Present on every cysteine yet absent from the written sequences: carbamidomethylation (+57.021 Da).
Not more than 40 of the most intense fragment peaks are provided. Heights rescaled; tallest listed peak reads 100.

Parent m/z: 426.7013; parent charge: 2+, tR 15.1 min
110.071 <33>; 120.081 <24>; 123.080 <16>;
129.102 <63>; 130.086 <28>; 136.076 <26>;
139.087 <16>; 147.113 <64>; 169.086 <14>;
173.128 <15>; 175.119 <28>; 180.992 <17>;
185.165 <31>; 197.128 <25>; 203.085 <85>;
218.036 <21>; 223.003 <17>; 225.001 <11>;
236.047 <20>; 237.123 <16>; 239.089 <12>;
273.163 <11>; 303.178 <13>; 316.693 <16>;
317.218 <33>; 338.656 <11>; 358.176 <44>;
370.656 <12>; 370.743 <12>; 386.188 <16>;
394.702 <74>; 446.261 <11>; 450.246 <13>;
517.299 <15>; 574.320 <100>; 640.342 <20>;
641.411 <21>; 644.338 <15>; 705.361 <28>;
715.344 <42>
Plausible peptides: {"M(ox)MGAEGLK": "high"}
Elemental formula: C34H61N9O12S2 | Mass error: -0.1 ppm | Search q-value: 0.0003 | Neutral mass: 851.388 Da | Residues the ladder does not order: G6-L7
What each peak is: 129.102 is y1-H2O, 130.086 is y1-NH3, 147.113 is y1, 317.218 is y3, 394.702 is parent-CH4SO^2, 446.261 is y4, 517.299 is y5, 574.320 is y6, 705.361 is y7

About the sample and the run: The enzyme used for digestion was trypsin. Setup: Orbitrap Exploris 480, HCD.